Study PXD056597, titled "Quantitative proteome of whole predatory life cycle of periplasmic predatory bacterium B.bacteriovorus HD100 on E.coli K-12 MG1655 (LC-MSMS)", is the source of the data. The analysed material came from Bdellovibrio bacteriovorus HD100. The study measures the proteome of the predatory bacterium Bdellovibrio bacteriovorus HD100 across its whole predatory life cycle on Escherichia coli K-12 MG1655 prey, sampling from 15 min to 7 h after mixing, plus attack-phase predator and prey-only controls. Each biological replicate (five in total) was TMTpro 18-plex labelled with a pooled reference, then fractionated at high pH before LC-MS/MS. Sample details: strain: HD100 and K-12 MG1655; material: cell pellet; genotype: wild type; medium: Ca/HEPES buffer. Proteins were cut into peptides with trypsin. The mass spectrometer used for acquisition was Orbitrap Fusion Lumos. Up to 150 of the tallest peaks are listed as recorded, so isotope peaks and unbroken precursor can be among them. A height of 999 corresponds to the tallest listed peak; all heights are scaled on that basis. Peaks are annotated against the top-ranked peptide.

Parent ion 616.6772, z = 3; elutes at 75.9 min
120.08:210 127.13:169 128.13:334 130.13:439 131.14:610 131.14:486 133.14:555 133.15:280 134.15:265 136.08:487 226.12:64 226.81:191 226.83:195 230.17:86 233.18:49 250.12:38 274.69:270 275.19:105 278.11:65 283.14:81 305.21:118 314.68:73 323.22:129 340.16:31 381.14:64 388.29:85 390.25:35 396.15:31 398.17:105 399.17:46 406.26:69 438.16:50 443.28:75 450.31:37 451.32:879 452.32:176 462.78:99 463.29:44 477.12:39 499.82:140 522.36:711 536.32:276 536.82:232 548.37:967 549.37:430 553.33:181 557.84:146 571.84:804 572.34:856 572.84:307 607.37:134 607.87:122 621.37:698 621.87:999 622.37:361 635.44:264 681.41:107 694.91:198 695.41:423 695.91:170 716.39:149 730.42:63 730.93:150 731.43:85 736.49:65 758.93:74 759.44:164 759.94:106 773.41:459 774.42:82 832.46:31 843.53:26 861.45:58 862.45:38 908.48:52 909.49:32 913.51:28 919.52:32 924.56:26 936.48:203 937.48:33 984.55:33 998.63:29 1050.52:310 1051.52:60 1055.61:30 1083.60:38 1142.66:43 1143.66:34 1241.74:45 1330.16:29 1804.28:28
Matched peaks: 451.32 y1, 522.36 y2, 635.44 y3, 406.26 b1, 553.33 b2, 716.39 b3, 773.41 b4, 936.48 b5, 1050.52 b6, 908.48 a5, 120.08 immonium F, 136.08 immonium Y, 305.21 intact tag, 127.13 tag reporter, 128.13 tag reporter, 130.13 tag reporter, 131.14 tag reporter, 131.14 tag reporter, 133.14 tag reporter, 133.15 tag reporter, 134.15 tag reporter, 452.32 y1 isotope, 774.42 b4 isotope, 909.49 a5 isotope, 937.48 b5 isotope, 1051.52 b6 isotope
Hits:
- [+304.2071]-TFYGYNYLAK[+304.2071]	confident, 99%
Modified residues: a TMTpro tag on the N-terminus and a TMTpro tag on K10; Explained intensity: 42%; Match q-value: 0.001; Protein's organism: Bdellovibrio bacteriovorus; Neutral mass: 1847.010 Da